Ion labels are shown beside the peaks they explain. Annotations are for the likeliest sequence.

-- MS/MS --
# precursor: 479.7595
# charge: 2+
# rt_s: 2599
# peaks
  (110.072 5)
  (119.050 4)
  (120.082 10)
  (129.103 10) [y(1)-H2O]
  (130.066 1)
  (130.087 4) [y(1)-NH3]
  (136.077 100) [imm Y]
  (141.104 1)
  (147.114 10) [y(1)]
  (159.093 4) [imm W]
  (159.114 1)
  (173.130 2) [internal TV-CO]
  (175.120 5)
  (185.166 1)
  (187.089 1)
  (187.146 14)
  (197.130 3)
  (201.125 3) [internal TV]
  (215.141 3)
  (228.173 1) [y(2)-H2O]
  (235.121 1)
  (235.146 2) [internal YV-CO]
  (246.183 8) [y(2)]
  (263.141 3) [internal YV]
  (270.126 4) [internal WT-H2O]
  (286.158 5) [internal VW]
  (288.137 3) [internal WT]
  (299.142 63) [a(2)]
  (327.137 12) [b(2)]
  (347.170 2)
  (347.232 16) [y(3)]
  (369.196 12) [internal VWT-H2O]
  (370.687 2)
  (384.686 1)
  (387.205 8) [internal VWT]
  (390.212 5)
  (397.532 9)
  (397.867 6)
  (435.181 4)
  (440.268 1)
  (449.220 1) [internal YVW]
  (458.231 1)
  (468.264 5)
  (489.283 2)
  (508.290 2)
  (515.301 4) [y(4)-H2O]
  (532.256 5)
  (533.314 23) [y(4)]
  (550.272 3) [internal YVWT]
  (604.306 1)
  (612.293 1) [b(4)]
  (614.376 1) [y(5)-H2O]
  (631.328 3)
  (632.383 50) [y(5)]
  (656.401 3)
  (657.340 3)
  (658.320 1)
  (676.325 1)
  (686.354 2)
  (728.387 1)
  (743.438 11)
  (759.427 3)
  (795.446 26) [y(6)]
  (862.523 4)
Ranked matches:
#1 YYVWTVK, very high, 99%
Modified residues: none | Elemental formula: C49H67N9O11 | Mass error: +8.8 ppm | Matched intensity: 74% | Observed mass: 957.504 Da

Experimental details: Sample source (organism): Homo sapiens. Precursors were fragmented using HCD.